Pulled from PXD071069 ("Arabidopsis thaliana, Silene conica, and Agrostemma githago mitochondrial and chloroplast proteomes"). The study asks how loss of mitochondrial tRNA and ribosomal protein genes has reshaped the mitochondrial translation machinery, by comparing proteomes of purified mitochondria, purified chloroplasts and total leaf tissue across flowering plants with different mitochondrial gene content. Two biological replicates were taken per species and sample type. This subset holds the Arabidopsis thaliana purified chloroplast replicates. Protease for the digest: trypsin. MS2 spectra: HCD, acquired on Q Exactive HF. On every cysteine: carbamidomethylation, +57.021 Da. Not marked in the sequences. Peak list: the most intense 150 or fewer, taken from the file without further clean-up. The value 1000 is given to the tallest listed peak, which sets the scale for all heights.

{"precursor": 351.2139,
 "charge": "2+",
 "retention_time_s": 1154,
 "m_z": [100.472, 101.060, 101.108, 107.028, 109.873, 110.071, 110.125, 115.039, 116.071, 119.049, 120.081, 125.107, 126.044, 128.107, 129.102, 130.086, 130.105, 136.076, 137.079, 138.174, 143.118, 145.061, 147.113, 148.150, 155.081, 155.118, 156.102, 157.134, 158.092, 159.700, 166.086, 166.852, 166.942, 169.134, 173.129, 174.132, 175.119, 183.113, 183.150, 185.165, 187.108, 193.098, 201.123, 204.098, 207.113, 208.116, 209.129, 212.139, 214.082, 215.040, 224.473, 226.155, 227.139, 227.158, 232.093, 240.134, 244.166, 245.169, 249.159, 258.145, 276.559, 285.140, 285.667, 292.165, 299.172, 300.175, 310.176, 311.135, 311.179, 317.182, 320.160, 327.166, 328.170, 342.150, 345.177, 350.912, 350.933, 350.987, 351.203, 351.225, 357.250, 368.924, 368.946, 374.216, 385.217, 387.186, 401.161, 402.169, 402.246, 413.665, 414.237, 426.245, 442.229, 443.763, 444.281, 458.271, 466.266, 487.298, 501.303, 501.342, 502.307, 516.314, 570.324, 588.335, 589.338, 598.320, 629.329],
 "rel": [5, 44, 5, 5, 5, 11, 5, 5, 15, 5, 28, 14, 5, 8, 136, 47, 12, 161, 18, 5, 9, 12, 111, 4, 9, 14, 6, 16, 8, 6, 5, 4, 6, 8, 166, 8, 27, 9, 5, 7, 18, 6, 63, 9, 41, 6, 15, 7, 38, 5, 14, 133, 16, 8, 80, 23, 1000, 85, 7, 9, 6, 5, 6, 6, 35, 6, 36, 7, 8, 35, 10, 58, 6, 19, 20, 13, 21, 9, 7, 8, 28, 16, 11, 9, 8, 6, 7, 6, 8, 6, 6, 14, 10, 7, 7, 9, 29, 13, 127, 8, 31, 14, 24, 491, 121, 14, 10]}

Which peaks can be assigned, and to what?
imm K = 101.11; y1-H2O+ = 129.10; y1-NH3+ = 130.09; y1-H2O+ isotope = 130.11; int SG = 145.06; y1+ = 147.11; a2+ = 173.13; a2+ isotope = 174.13; b2-H2O+ = 183.11; b2+ = 201.12; int SGS-H2O = 214.08; y2-H2O+ = 226.16; y2-NH3+ = 227.14; y2-H2O+ isotope = 227.16; int SGS = 232.09; b3-H2O+ = 240.13; y2+ = 244.17; y2+ isotope = 245.17; b3+ = 258.15; y6-H2O++ = 285.67; a4+ = 317.18; b4-H2O+ = 327.17; b4-H2O+ isotope = 328.17; b4+ = 345.18; y3+ = 357.25; y4+ = 444.28; y5+ = 501.30; y5+ isotope = 502.31; y6-H2O+ = 570.32; y6+ = 588.34; y6+ isotope = 589.34

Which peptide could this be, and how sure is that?
ISGSIPK (confident, 98%)

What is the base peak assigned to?
The peak at m/z 244.166 is assigned to y2+, which represents the last 2 residues (PK), charge 1+.

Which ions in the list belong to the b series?
b2, b3 and b4.

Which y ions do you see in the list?
y1, y2, y3, y4, y5 and y6.